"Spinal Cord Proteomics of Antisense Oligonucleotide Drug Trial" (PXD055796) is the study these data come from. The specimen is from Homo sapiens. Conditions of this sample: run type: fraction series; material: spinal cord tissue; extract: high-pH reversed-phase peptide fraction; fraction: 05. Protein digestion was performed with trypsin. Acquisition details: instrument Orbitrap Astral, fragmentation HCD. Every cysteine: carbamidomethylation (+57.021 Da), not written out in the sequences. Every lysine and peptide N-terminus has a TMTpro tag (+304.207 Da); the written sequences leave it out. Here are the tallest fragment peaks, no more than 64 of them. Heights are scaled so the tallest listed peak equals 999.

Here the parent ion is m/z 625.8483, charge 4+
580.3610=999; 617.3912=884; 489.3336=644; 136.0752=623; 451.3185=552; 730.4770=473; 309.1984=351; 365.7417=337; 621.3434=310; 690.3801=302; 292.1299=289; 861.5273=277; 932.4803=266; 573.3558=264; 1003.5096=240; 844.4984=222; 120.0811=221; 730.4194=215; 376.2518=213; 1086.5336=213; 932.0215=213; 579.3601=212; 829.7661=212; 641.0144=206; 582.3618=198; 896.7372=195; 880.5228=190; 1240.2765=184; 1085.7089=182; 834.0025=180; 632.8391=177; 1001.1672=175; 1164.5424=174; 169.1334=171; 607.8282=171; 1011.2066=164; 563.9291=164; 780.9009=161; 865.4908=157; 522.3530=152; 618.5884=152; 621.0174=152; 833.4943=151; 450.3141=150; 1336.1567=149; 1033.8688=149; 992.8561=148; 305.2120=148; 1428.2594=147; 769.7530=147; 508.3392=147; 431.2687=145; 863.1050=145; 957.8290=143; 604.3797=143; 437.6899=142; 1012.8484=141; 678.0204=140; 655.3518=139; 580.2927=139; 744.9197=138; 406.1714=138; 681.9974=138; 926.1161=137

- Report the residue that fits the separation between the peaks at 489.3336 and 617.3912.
  Subtraction gives 128.0576, which matches the residue mass of glutamine (Q) (128.0586).

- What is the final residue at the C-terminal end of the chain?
  K, lysine.

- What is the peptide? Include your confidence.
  {"AIQIMYQNLQQDGLEK": "99%"}

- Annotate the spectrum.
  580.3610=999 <y2>; 617.3912=884 <b3>; 489.3336=644 <b2>; 136.0752=623 <imm. Y>; 451.3185=552 <y1>; 730.4770=473 <b4>; 309.1984=351 <n/a>; 365.7417=337 <n/a>; 621.3434=310 <prec-H2O++++>; 690.3801=302 <n/a>; 292.1299=289 <n/a>; 861.5273=277 <n/a>; 932.4803=266 <n/a>; 573.3558=264 <n/a>; 1003.5096=240 <n/a>; 844.4984=222 <b5-NH3>; 120.0811=221 <n/a>; 730.4194=215 <n/a>; 376.2518=213 <b1>; 1086.5336=213 <n/a>; 932.0215=213 <n/a>; 579.3601=212 <n/a>; 829.7661=212 <n/a>; 641.0144=206 <n/a>; 582.3618=198 <n/a>; 896.7372=195 <n/a>; 880.5228=190 <n/a>; 1240.2765=184 <n/a>; 1085.7089=182 <n/a>; 834.0025=180 <n/a>; 632.8391=177 <n/a>; 1001.1672=175 <n/a>; 1164.5424=174 <n/a>; 169.1334=171 <n/a>; 607.8282=171 <n/a>; 1011.2066=164 <n/a>; 563.9291=164 <n/a>; 780.9009=161 <n/a>; 865.4908=157 <y5>; 522.3530=152 <n/a>; 618.5884=152 <n/a>; 621.0174=152 <n/a>; 833.4943=151 <n/a>; 450.3141=150 <n/a>; 1336.1567=149 <n/a>; 1033.8688=149 <n/a>; 992.8561=148 <n/a>; 305.2120=148 <whole tag>; 1428.2594=147 <n/a>; 769.7530=147 <n/a>; 508.3392=147 <n/a>; 431.2687=145 <n/a>; 863.1050=145 <n/a>; 957.8290=143 <n/a>; 604.3797=143 <n/a>; 437.6899=142 <n/a>; 1012.8484=141 <n/a>; 678.0204=140 <n/a>; 655.3518=139 <n/a>; 580.2927=139 <n/a>; 744.9197=138 <n/a>; 406.1714=138 <int. YQN>; 681.9974=138 <n/a>; 926.1161=137 <n/a>

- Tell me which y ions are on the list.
  y1, y2 and y5.

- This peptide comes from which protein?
  Carboxypeptidase Q (CPQ, Q9Y646), residues 87 to 102.

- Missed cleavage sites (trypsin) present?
  Zero missed sites.

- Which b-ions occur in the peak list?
  b1, b2, b3 and b4.